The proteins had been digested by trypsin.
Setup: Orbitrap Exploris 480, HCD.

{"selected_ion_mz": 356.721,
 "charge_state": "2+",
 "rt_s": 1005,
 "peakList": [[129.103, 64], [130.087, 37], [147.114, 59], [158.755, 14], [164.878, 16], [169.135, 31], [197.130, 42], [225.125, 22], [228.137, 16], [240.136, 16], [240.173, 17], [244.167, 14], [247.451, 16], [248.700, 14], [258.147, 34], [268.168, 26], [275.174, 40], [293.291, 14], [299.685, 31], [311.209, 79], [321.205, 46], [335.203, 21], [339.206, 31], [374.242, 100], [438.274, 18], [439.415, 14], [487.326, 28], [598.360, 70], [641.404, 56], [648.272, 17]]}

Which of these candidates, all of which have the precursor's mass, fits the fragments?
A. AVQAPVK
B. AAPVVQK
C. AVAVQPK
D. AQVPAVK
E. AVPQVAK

Best fit: B

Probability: 95%
Fragment annotation: 129.10: y(1)-H2O | 130.09: y(1)-NH3 | 147.11: y(1) | 169.14: internal-PV-CO | 197.13: internal-PV | 228.14: internal-VQ | 240.14: b(3) | 258.15: y(2)-NH3 | 268.17: internal-APV | 275.17: y(2) | 311.21: a(4) | 321.21: y(6)^2 | 339.21: b(4) | 374.24: y(3) | 438.27: b(5) | 641.40: y(6)